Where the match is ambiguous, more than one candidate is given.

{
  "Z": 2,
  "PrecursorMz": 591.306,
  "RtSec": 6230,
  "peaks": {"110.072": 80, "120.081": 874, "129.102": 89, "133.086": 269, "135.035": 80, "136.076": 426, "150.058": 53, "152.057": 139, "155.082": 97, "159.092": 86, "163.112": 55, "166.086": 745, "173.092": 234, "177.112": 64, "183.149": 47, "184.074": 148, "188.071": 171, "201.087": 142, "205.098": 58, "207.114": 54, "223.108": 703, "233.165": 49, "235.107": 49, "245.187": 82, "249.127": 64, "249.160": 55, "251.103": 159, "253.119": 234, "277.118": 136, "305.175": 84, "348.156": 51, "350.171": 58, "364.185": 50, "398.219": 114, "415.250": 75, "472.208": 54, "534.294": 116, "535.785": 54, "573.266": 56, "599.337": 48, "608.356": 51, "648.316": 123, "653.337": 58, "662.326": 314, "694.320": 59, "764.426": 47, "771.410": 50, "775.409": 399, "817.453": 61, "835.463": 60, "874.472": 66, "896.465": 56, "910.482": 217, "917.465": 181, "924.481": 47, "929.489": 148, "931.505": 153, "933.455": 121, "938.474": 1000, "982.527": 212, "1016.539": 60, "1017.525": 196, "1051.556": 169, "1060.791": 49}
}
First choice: SYLFHPIASF
ID confidence: secure, 99%
Chemical formula: C59H80N12O14; Matched intensity: 40%; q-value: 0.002; Taxon: Homo sapiens
Matched peaks:
ion	m/z
H immonium	110.072
F immonium	120.081
Y immonium	136.076
y1+	166.086
a2+	223.108
y2-H2O+	235.107
b2+	251.103
y2+	253.119
b3+	364.185
internal LFH	398.219
y5+	534.294
b5+	648.316
y6-H2O+	653.337
b8+	929.489
y8+	931.505

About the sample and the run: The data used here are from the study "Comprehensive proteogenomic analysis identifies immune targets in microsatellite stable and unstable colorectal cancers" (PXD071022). Species: Homo sapiens. Recorded for this sample: material: primary tumor tissue (sigmoid colon); clinical group: colon adenocarcinoma; extract: HLA class I peptides (W6/32 immunoprecipitation). The peptides under study were measured in the absence of a protease digestion step. Source instrument: Orbitrap Ascend.